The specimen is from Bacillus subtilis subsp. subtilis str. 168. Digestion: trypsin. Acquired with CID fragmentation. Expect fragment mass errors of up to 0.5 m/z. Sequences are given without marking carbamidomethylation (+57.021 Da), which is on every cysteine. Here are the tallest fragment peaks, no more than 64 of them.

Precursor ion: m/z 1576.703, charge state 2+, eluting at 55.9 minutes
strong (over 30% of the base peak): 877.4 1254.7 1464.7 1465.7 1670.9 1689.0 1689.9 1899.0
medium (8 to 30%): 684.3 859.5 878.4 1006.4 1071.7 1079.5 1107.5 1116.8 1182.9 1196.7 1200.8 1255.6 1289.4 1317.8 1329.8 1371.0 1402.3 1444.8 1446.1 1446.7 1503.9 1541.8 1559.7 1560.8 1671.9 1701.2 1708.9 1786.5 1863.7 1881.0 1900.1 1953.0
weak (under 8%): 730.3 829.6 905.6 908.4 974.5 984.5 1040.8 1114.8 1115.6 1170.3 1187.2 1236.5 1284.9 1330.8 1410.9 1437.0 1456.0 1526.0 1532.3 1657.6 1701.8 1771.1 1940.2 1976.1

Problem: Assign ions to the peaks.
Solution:
* 877.4 = y8
* 1006.4 = y9
* 1107.5 = y10
* 1254.7 = y11
* 1464.7 = y13
* 1708.9 = y15
* 1953.0 = y17
* 1289.4 = y22(2+)
* 1371.0 = y23(2+)
* 1456.0 = y25(2+)
* 829.6 = b7
* 1071.7 = b9
* 1200.8 = b10
* 1329.8 = b11
* 1444.8 = b12
* 1559.7 = b13
* 1689.0 = b14
* 1899.0 = b16
* 1187.2 = b20(2+)
* 1402.3 = b24(2+)
* 859.5 = y8-H2O
* 1236.5 = y11-H2O
* 1182.9 = b10-H2O
* 1541.8 = b13-H2O
* 1670.9 = b14-H2O
* 1881.0 = b16-H2O
* 1446.7 = y13-H2O or y25-H2O(2+)
* 878.4 = y8+i
* 1255.6 = y11+i
* 1330.8 = b11+i
* 1465.7 = y13+i
* 1560.8 = b13+i
* 1671.9 = b14-H2O+i
* 1689.9 = b14+i
* 1900.1 = b16+i

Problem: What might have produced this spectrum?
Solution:
- ELGIYPRELEEDDEPLFTEPETAESDE 0.99

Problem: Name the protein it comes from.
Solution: Transcription termination/antitermination protein NusA (nusA, P32727), residues 345 to 371.

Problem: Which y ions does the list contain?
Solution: y8, y9, y10, y11, y13, y15, y17, y22, y23 and y25.

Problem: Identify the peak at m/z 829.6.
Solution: m/z 829.6 represents b7, namely the first 7 residues (ELGIYPR), charge 1+.